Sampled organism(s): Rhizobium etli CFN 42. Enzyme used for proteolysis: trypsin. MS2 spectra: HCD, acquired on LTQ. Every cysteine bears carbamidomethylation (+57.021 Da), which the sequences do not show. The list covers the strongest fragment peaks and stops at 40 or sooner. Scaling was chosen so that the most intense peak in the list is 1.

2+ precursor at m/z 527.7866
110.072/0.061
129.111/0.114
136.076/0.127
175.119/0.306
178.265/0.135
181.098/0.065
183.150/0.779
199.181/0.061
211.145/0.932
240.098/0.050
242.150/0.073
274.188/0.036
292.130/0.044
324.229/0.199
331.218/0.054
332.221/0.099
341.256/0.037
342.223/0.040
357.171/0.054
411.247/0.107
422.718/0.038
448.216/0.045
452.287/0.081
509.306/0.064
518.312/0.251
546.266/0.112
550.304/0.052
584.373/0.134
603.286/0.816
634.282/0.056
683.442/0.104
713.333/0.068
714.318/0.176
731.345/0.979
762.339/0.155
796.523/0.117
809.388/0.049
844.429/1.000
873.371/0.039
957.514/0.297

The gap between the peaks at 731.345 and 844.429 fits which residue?
The match is leucine or isoleucine (L/I): gap 113.084, residue mass 113.084.

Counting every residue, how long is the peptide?
10 residues long.

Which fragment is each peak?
[(175.119, "y1"), (546.266, "y5"), (603.286, "y6"), (731.345, "y7"), (844.429, "y8"), (422.718, "y8(2+)"), (957.514, "y9"), (211.145, "b2"), (324.229, "b3"), (452.287, "b4"), (509.306, "b5"), (713.333, "y7-H2O"), (714.318, "y7-NH3"), (357.171, "y7-H2O(2+)"), (183.150, "a2"), (242.150, "IQ internal")]

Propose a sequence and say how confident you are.
PLIQGGGQER (confidence 99%)

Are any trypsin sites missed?
No, none.

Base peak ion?
Peak m/z 844.429 -> y8: the last 8 residues (IQGGGQER), charge 1+.

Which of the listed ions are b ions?
b2, b3, b4 and b5.